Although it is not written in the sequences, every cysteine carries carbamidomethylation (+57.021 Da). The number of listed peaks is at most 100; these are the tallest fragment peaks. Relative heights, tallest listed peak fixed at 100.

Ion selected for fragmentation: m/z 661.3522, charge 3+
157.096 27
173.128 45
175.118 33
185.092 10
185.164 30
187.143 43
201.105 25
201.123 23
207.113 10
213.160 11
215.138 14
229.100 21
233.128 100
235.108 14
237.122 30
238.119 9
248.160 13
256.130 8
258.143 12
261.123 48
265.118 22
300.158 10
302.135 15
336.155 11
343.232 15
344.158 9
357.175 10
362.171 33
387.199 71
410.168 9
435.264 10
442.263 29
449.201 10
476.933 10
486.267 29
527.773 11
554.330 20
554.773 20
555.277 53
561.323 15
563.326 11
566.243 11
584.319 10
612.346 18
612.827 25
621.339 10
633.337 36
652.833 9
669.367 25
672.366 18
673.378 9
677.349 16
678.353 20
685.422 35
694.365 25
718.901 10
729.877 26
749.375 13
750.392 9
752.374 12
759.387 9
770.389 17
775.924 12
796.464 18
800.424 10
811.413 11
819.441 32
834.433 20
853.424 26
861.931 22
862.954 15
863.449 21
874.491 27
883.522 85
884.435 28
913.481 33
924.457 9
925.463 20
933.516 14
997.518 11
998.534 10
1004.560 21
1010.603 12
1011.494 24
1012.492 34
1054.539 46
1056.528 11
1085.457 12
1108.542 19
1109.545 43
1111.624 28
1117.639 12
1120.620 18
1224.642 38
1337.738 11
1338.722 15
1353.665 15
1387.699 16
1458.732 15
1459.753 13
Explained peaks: [(248.160, "y2 +TK"), (612.346, "y5 +HQV"), (796.464, "y7 +AI"), (933.516, "y8 +H"), (1004.560, "y9 +A"), (1117.639, "y10 +L"), (1337.738, "y12 +GY"), (669.367, "y12++"), (718.901, "y13++ +V"), (775.924, "y14++ +N"), (819.441, "y15++ +S"), (862.954, "y16++ +S"), (913.481, "y17++ +T"), (157.096, "b2 +GV"), (258.143, "b3 +T"), (1353.665, "b14-NH3"), (677.349, "b14-NH3++"), (863.449, "y16++ isotope")]
ID: GVTSSNVGYLAHAIHQVTK 0.90
Modifications: none
Molecular formula: C87H140N26O27
Calculated mass: 1981.0381 Da
Share of listed intensity explained: 15%
Bond coverage: 12 of 18
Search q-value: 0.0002
Source protein: Aspartate aminotransferase, mitochondrial (GOT2, P00505)
Neutral mass: 1981.035 Da
Specificity: one end was not made by the enzyme
Residues the ladder does not order: G1-V2, G8-Y9, A13-I14, H15-V17, T18-K19

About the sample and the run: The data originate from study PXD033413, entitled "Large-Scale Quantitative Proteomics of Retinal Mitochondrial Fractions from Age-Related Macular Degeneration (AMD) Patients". The sample was prepared from Homo sapiens. Sample details: material: retinal pigment epithelium, organelle-enriched fraction; clinical group: early AMD (Minnesota Grading System stage 2). For digestion, trypsin was used. Spectra were acquired on Orbitrap Fusion Lumos.